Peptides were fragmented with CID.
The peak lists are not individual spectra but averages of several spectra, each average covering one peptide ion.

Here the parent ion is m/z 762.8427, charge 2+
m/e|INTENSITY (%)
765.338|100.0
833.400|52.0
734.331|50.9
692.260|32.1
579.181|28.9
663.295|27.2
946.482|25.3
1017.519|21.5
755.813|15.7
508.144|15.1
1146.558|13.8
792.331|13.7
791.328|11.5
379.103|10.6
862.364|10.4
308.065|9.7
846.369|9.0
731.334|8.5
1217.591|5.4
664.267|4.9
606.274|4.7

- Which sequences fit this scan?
  M[Oxidation]C[Carbamidomethyl]AEAIVAGSAN[Deamidated]GTR
Confidence in the match: almost certain

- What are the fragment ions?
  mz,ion
308.07,b2
379.10,b3
508.14,b4
579.18,b5
606.27,y6
663.30,y7
664.27,a6
692.26,b6
734.33,y8
791.33,b7
833.40,y9
862.36,b8
946.48,y10
1017.52,y11
1146.56,y12
1217.59,y13

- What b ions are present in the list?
  b2, b3, b4, b5, b6, b7 and b8.

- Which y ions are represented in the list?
  y6, y7, y8, y9, y10, y11, y12 and y13.